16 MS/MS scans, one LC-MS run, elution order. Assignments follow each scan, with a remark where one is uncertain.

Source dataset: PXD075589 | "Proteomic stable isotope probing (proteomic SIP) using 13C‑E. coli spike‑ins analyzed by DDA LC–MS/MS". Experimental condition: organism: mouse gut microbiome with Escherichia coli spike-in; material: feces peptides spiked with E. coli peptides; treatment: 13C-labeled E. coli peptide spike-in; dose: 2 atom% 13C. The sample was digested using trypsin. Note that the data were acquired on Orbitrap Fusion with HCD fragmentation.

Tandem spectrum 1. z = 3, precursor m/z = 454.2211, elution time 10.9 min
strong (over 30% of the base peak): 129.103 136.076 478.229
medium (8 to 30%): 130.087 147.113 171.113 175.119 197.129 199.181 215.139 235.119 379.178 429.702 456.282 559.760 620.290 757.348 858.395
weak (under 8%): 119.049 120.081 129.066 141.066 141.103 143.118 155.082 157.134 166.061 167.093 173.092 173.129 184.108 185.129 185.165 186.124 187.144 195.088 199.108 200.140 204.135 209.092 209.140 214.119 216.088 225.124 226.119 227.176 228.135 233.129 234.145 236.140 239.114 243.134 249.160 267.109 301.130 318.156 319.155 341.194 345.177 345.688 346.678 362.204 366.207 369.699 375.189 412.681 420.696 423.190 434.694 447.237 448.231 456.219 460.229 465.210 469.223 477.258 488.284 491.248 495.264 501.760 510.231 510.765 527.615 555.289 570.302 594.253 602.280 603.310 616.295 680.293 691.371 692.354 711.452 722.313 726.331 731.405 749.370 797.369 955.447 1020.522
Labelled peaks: {"y1-H2O": 129.103, "y1-NH3": 130.087, "Y immonium": 136.076, "y1": 147.113, "internal PT-CO": 171.113, "y3-NH3^2+": 173.092, "internal PT": 199.108, "a2": 215.139, "b2-H2O": 225.124, "y2": 234.145, "internal TH": 239.114, "b2": 243.134, "internal HE": 267.109, "y8^3+": 319.155, "y3-NH3": 345.177, "y3": 362.204, "y6^2+": 379.178, "y7-H2O^2+": 420.696, "y7^2+": 429.702, "internal PTHE": 465.210, "y8-H2O^2+": 469.223, "y8^2+": 478.229, "y4": 491.248, "y9^2+": 559.760, "internal PTHEE": 594.253, "y5-H2O": 602.280, "y5": 620.290, "internal PTHEEQ": 722.313, "y6": 757.348, "y7": 858.395, "y8": 955.447}
Matches:
1) ELYPTHEEQSK, 0.90

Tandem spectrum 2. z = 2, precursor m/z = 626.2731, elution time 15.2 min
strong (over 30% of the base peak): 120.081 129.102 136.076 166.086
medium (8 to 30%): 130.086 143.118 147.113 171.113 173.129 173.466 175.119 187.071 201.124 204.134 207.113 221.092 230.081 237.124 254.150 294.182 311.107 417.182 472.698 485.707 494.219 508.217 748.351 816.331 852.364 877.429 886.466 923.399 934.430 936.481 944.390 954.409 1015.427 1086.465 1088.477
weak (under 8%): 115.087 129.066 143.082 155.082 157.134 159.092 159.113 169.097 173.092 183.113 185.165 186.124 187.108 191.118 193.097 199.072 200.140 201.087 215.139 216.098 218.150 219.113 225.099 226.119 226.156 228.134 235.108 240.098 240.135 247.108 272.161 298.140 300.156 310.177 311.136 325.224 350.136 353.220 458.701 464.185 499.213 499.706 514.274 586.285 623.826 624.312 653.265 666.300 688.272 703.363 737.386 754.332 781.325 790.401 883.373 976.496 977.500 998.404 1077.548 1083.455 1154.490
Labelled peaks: {"F immonium": 120.081, "Y immonium": 136.076, "y1": 166.086, "a2": 193.097, "y2-H2O": 219.113, "b2": 221.092, "y2": 237.124, "b3": 350.136, "b8^2+": 472.698, "b9-H2O^2+": 499.213, "b9-NH3^2+": 499.706, "b9^2+": 508.217, "b6": 688.272, "b7": 816.331, "b8": 944.390, "b9-NH3": 998.404, "b9": 1015.427, "b10": 1086.465, "y10": 1088.477}
Matches:
1) YGENSHQQAAF, 0.99

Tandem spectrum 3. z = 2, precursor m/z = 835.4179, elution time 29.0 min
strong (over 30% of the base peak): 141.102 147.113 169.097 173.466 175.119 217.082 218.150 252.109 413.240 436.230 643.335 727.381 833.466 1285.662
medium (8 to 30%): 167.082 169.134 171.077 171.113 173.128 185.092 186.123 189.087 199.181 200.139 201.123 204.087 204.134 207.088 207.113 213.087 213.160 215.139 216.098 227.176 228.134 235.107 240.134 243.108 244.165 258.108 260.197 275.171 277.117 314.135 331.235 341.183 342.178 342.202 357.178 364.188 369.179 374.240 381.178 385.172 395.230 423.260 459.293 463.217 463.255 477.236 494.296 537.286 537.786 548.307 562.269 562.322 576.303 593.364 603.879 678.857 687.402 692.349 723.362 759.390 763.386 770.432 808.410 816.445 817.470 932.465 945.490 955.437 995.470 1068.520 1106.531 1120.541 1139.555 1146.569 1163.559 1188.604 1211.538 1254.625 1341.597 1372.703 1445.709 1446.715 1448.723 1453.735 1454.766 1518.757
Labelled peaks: {"y1": 147.113, "a2": 189.087, "y2-H2O": 200.139, "y2-NH3": 201.123, "b2": 217.082, "y2": 218.150, "b3": 314.135, "y3": 331.235, "internal PDK": 341.183, "a4": 357.178, "internal PAPD": 381.178, "b4": 385.172, "y4": 459.293, "y11^2+": 643.335, "y12^2+": 678.857, "y6": 687.402, "y13^2+": 727.381, "y7": 816.445, "y8": 945.490, "y10": 1188.604, "b11": 1211.538, "y11": 1285.662}
Matches:
1) SEPAPDKEELDQLAK, 0.99

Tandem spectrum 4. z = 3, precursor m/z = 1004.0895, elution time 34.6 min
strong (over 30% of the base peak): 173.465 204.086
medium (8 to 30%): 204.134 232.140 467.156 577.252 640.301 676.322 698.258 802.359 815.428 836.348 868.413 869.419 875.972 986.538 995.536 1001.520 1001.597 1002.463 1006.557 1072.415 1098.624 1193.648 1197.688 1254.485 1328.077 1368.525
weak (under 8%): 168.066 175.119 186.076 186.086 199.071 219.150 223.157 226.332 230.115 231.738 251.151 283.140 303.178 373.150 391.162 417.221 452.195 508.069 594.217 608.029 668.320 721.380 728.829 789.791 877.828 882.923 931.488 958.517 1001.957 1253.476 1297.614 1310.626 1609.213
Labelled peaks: {"y1": 175.119, "a2": 223.157, "y2": 232.140, "b2": 251.151, "y3": 303.178, "y4": 417.221, "y5": 577.252, "b11^2+": 640.301, "y6": 676.322, "b6": 721.380, "y7": 836.348, "b7": 868.413, "b7 isotope": 869.419, "y10": 1253.476, "y10 isotope": 1254.485, "y11": 1368.525}
Matches:
1) LHGHLYM[+15.9949]PGQEFTNDC[+57.0215]EQC[+57.0215]VC[+57.0215]NAGR with an M+1 precursor, 0.95

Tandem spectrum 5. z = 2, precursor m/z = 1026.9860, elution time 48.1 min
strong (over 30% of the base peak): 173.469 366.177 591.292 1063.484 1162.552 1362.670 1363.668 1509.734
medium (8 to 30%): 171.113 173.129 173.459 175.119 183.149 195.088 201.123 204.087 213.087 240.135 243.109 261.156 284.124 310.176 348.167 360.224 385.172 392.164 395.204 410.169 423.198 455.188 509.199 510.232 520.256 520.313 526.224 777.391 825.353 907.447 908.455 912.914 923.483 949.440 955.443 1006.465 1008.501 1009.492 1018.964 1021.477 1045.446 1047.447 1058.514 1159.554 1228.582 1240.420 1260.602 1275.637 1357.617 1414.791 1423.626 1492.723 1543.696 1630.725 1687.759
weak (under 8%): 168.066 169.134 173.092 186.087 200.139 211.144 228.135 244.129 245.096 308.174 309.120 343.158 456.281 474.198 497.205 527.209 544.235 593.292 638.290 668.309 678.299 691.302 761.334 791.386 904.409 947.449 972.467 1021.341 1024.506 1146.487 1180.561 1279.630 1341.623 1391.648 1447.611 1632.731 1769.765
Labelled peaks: {"b2": 173.092, "internal NGA": 243.109, "y2-NH3": 244.129, "y2": 261.156, "b3-H2O": 284.124, "y3": 360.224, "b5-H2O": 455.188, "y4": 520.256, "b6-H2O": 526.224, "b6-NH3": 527.209, "b6": 544.235, "y5": 591.292, "b7": 691.302, "y7": 777.391, "y9": 949.440, "y10": 1006.465, "y11": 1063.484, "y12": 1162.552, "y13": 1275.637, "y14": 1362.670, "y14 isotope": 1363.668, "y15-NH3": 1492.723, "y15": 1509.734}
Matches:
1) ATENGAFSLVGGGDSVAC[+57.0215]VNK, 0.99

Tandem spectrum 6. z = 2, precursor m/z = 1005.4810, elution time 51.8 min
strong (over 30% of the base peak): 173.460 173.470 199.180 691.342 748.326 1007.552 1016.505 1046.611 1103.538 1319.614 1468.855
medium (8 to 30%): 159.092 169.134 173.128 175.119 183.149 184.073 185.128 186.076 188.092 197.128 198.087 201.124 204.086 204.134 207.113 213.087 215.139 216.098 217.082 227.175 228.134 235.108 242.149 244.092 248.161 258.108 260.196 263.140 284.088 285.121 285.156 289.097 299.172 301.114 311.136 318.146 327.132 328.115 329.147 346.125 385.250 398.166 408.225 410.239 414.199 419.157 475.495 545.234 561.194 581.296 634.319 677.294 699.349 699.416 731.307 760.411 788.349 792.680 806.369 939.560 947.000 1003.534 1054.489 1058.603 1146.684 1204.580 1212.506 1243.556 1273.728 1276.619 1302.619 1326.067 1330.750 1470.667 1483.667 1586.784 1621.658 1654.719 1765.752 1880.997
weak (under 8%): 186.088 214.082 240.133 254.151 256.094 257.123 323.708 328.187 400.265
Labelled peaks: {"a2": 199.180, "y2": 204.134, "b2": 227.175, "internal IQG": 299.172, "internal QGD": 301.114, "y4": 408.225, "internal IQGD": 414.199, "y6": 634.319, "y7": 691.342, "b7-NH3": 788.349, "y8": 806.369, "y10": 1016.505, "y11": 1103.538, "y12": 1204.580, "y13": 1319.614, "y16": 1654.719, "y17-NH3": 1765.752}
Matches:
1) IIQGDYDTSPLDGPEGFGK with an M+1 precursor, 0.99

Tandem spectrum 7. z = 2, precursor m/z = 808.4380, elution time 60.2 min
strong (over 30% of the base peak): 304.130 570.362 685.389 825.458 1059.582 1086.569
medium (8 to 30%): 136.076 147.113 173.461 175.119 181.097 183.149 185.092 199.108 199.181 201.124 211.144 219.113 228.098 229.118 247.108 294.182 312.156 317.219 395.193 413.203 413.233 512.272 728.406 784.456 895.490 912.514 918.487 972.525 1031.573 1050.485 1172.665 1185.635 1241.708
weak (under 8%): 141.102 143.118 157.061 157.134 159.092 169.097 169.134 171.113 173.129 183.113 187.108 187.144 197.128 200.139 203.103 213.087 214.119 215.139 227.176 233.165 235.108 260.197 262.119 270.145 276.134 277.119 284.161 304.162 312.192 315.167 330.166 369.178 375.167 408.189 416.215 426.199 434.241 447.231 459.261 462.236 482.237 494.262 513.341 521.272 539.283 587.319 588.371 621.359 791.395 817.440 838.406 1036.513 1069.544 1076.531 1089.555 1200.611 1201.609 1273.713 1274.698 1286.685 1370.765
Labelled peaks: {"y1": 147.113, "b2-H2O": 157.061, "b3-H2O": 228.098, "y2": 260.197, "internal APT": 270.145, "internal PTL-H2O": 294.182, "internal PTL": 312.192, "y3": 317.219, "internal VN[+0.9840]GP": 369.178, "b5-H2O": 426.199, "internal PTLF": 459.261, "y5": 513.341, "b6-H2O": 539.283, "y6": 570.362, "internal PTLFQ": 587.319, "y7": 685.389, "y8": 784.456, "y9-NH3": 895.490, "y9": 912.514, "y10": 1059.582, "y11": 1172.665, "y12": 1273.713, "y13": 1370.765}
Matches:
1) SSAPTLFQVN[+0.9840]GPVGLK, 0.99

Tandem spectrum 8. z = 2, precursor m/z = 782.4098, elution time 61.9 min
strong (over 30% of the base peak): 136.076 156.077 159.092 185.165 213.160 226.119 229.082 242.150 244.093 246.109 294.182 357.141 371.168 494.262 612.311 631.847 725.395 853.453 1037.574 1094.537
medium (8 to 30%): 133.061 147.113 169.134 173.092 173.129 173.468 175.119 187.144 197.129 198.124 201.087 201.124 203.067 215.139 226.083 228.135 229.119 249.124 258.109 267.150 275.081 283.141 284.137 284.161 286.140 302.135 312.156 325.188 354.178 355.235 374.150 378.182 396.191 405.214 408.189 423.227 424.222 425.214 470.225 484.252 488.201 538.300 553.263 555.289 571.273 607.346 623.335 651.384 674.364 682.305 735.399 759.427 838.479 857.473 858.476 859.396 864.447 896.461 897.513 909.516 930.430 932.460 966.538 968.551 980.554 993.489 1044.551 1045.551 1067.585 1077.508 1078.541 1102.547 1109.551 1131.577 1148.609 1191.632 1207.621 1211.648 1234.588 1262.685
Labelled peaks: {"y1": 156.077, "b2": 203.067, "internal LGA": 242.150, "internal PQG": 283.141, "y3": 284.137, "b3": 302.135, "internal DVP": 312.156, "internal VPQ": 325.188, "internal PQGA": 354.178, "internal AILG": 355.235, "y4": 371.168, "internal PQGAA": 425.214, "y5": 484.252, "internal PQGAAI": 538.300, "y6": 555.289, "y7": 612.311, "y14-NH3^2+": 623.335, "y14^2+": 631.847, "y8": 725.395, "y9": 838.479, "y10": 909.516, "y11": 980.554, "y12": 1037.574, "y13-NH3": 1148.609, "y14": 1262.685}
Matches:
1) SDVPQGAAILGAISGAH, 0.99

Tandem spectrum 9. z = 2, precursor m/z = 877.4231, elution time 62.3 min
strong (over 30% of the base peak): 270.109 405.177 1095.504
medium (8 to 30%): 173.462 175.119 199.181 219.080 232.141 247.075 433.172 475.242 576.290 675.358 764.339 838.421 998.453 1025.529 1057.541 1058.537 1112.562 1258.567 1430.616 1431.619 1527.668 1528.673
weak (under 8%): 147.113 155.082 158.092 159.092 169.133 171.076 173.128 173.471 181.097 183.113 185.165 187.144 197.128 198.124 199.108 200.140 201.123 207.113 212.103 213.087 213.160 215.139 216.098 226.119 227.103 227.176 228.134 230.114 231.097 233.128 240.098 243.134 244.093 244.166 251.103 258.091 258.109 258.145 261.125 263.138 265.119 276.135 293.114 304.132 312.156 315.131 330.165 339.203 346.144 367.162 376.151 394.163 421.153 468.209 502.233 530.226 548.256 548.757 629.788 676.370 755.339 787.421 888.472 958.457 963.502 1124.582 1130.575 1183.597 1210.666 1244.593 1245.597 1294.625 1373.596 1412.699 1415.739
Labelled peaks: {"y1-NH3": 158.092, "W immonium": 159.092, "y1": 175.119, "a2": 199.181, "b2": 227.176, "y2": 232.141, "internal VTG": 258.145, "internal PGD": 270.109, "internal DYP": 376.151, "internal YPC[+57.0215]": 421.153, "internal PGDY": 433.172, "y4": 475.242, "internal PGDYP": 530.226, "y9^2+": 548.256, "y9^2+ isotope": 548.757, "y5": 576.290, "y10^2+": 629.788, "y6": 675.358, "y13-H2O^2+": 755.339, "y13^2+": 764.339, "y7": 838.421, "y8": 998.453, "y9": 1095.504, "y10": 1258.567, "y11": 1373.596, "y12": 1430.616, "y12 isotope": 1431.619, "y13": 1527.668, "y13 isotope": 1528.673}
Matches:
1) LLPGDYPC[+57.0215]YVTGWGR, 0.99

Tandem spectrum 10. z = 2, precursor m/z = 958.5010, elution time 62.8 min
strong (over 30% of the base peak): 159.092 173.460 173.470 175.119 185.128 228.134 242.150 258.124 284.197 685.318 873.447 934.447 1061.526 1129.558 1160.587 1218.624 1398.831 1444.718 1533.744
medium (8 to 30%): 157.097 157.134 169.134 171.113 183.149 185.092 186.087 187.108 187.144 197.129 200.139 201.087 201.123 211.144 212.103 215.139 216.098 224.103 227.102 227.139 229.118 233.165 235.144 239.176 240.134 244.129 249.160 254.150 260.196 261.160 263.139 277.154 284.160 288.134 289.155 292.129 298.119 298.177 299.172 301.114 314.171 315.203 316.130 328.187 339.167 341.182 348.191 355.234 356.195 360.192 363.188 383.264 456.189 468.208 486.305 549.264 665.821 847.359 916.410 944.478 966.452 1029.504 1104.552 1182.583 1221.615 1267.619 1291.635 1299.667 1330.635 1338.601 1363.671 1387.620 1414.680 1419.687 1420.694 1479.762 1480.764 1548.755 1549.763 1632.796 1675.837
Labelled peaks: {"a2": 157.134, "b2": 185.128, "b3": 284.197, "b4": 383.264, "y8": 873.447, "y10": 1061.526, "y11": 1160.587, "y12": 1291.635, "y14": 1419.687, "y14 isotope": 1420.694, "y15": 1533.744, "y16": 1632.796}
Matches:
1) LAVVNGAMVSTPHYSSGLL, 0.90

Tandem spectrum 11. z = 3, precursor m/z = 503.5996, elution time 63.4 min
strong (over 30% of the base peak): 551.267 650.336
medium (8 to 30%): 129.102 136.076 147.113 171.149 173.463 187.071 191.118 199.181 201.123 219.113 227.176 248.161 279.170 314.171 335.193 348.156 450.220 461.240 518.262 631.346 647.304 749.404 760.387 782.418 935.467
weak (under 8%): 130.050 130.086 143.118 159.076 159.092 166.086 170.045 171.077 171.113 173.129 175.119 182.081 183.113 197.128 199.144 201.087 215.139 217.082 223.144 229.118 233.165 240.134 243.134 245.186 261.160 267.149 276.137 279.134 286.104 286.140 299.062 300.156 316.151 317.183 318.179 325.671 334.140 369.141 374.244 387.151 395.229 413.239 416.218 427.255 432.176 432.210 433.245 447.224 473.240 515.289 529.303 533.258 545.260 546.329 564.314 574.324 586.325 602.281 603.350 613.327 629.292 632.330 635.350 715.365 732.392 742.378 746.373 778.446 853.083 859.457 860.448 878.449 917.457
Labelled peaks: {"y1-H2O": 129.102, "y1-NH3": 130.086, "internal LG-CO": 143.118, "y1": 147.113, "internal GE-CO": 159.076, "internal LG": 171.113, "internal VV-CO": 171.149, "internal VT-CO": 173.129, "internal VT-H2O": 183.113, "internal GE": 187.071, "a2": 191.118, "internal VV": 199.144, "internal LL-CO": 199.181, "internal AE": 201.087, "internal VT": 201.123, "internal EL-CO": 215.139, "internal TN[+0.9840]": 217.082, "b2": 219.113, "internal LL": 227.176, "internal EV": 229.118, "internal EL": 243.134, "y2": 248.161, "y5^2+": 276.137, "internal GEV": 286.140, "internal LGE": 300.156, "internal AEL": 314.171, "internal VTN[+0.9840]": 316.151, "y3-H2O": 317.183, "y6^2+": 325.671, "y3": 335.193, "b3": 348.156, "internal ELLG": 413.239, "internal AELL": 427.255, "y4-H2O": 432.210, "a4": 433.245, "y4": 450.220, "b4": 461.240, "y5-H2O": 533.258, "a5": 546.329, "y5": 551.267, "b5": 574.324, "a6": 603.350, "b6": 631.346, "y6-H2O": 632.330, "y6": 650.336, "a7": 732.392, "b7-H2O": 742.378, "y7": 749.404, "b7": 760.387, "b8": 859.457, "y8": 878.449, "y9-H2O": 917.457, "y9": 935.467}
Matches:
1) FAELLGEVVTN[+0.9840]STK, 0.99

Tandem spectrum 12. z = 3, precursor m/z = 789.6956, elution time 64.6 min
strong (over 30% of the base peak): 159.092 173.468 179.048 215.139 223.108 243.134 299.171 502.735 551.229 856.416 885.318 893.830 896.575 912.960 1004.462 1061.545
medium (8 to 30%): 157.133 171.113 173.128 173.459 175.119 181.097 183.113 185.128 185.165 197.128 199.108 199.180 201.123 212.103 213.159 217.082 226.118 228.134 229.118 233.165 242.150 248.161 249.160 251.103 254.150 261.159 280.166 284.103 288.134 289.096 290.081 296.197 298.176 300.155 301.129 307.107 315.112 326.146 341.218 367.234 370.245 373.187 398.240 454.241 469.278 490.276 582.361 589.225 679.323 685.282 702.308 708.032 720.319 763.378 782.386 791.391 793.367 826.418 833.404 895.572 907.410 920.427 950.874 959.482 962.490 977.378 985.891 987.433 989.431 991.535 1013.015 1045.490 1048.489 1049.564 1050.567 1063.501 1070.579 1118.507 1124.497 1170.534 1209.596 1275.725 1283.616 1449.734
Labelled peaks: {"W immonium": 159.092, "y1": 179.048, "a2": 215.139, "b2": 243.134, "y2-H2O": 289.096, "y2-NH3": 290.081, "y2": 307.107, "internal NPN": 326.146, "internal PFQ": 373.187, "internal PNNK": 454.241, "y8^2+": 502.735, "y4": 551.229, "y5": 679.323, "b7-H2O": 702.308, "b7": 720.319, "y6": 793.367, "b8": 833.404, "y7": 907.410, "y8-NH3": 987.433, "y8": 1004.462, "b10-H2O": 1045.490, "b10": 1063.501, "y9": 1118.507}
Matches:
1) IESEGGFIETWNPNNKPFQC[+57.0215], 0.99

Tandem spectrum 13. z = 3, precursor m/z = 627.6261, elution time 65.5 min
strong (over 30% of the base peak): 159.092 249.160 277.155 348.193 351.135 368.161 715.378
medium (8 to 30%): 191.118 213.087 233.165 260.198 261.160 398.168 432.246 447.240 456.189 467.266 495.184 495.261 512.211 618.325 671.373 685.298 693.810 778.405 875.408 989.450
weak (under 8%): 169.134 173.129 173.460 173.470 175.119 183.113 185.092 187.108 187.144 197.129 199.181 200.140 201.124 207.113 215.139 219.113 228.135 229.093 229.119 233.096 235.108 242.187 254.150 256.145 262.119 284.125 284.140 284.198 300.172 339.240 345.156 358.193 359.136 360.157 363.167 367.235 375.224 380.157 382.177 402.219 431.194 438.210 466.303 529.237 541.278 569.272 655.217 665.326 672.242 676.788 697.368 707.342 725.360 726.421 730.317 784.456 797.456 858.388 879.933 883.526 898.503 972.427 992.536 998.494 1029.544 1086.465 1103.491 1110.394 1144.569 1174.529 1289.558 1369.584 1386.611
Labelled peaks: {"W immonium": 159.092, "internal PD-CO": 185.092, "internal AF-CO": 191.118, "internal DL-CO": 201.124, "internal YA-CO": 207.113, "internal PD": 213.087, "internal AF": 219.113, "internal NN": 229.093, "internal DL": 229.119, "internal YA": 235.108, "y2-H2O": 242.187, "a2": 249.160, "internal PW-CO": 256.145, "y2": 260.198, "b2": 277.155, "internal PDA": 284.125, "internal PW": 284.140, "b3": 348.193, "y6^2+": 358.193, "internal WGD": 359.136, "internal FPD": 360.157, "y3": 375.224, "internal YAF": 382.177, "internal PDAN": 398.168, "internal AFPD": 431.194, "y4": 432.246, "y7^2+": 438.210, "internal PWGD": 456.189, "a4": 467.266, "b4": 495.261, "internal PDANN": 512.211, "internal PWGDL": 569.272, "y5": 618.325, "internal PDANNC[+57.0215]": 672.242, "y12-NH3^2+": 685.298, "y12^2+": 693.810, "y6-H2O": 697.368, "b6": 707.342, "y6": 715.378, "y7-NH3": 858.388, "y7": 875.408, "y8-NH3": 972.427, "y8": 989.450, "y9-NH3": 1086.465, "y9": 1103.491, "y10": 1174.529, "y11": 1289.558, "y12-NH3": 1369.584, "y12": 1386.611}
Matches:
1) IYAFPDANNC[+57.0215]PWGDLK, 0.75

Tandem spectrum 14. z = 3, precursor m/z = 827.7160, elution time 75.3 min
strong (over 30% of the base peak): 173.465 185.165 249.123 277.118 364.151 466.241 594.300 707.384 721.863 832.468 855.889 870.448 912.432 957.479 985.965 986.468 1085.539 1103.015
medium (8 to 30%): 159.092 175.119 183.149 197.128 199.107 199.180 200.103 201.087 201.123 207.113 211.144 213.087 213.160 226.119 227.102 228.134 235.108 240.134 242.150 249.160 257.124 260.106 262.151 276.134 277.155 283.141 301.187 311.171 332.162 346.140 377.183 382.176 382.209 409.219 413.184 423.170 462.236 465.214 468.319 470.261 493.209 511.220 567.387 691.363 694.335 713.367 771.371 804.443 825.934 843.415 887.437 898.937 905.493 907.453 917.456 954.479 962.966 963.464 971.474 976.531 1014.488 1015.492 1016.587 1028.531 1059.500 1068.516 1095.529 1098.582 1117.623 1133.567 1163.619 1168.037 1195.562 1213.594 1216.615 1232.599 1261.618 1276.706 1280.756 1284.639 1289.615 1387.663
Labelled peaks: {"y1": 175.119, "internal AQ": 200.103, "internal LS": 201.123, "internal SF-CO": 207.113, "internal SF": 235.108, "internal LQ": 242.150, "a2": 249.123, "internal YL-CO": 249.160, "internal QQ": 257.124, "y2": 262.151, "b2": 277.118, "internal YL": 277.155, "b3-H2O": 346.140, "b3": 364.151, "internal SFF": 382.176, "y3": 409.219, "internal YLQG": 462.236, "y4": 466.241, "b4-H2O": 493.209, "b4": 511.220, "y5": 594.300, "y6": 707.384, "b6": 771.371, "y15^2+": 855.889, "y7": 870.448, "y16^2+": 912.432, "y8": 957.479, "y17^2+": 985.965, "y17^2+ isotope": 986.468, "y18^2+": 1059.500, "y9-NH3": 1068.516, "y9": 1085.539, "y19^2+": 1103.015, "y10": 1213.594, "y11": 1284.639}
Matches:
1) FESFFLSSTEAQQSYLQGFSR with a sodium ion in place of a proton (+21.982 Da) (unlocalised), 0.90

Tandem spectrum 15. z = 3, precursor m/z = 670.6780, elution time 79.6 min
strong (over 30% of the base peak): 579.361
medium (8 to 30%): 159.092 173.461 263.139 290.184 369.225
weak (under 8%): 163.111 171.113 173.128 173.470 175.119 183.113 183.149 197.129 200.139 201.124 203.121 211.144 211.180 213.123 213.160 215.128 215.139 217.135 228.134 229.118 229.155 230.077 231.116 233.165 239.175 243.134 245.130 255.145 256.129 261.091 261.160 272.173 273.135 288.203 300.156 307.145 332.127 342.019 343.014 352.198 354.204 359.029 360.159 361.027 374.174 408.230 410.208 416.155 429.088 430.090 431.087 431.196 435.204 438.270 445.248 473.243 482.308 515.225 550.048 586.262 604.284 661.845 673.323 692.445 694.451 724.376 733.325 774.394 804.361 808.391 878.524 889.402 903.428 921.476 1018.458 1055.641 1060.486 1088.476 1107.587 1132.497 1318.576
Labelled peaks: no assignments
Matches: none found

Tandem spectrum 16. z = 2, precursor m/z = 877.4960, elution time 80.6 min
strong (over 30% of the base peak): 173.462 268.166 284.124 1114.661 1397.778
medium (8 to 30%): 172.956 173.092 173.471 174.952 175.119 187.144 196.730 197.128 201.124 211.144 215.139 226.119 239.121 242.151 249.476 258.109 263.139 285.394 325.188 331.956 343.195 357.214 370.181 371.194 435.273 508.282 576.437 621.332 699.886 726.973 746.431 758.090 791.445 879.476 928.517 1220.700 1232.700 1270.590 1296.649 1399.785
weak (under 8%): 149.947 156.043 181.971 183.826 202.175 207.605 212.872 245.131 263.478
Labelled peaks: {"y1": 175.119, "a2": 187.144, "b2-H2O": 197.128, "b2": 215.139, "internal GLA": 242.151, "b3-H2O": 268.166, "internal PAD": 284.124, "b4": 357.214, "y3": 435.273, "y5": 621.332, "y7": 791.445, "y10": 1114.661, "y13": 1397.778}
Matches:
1) ITAAPADPILGLADLFR, 0.90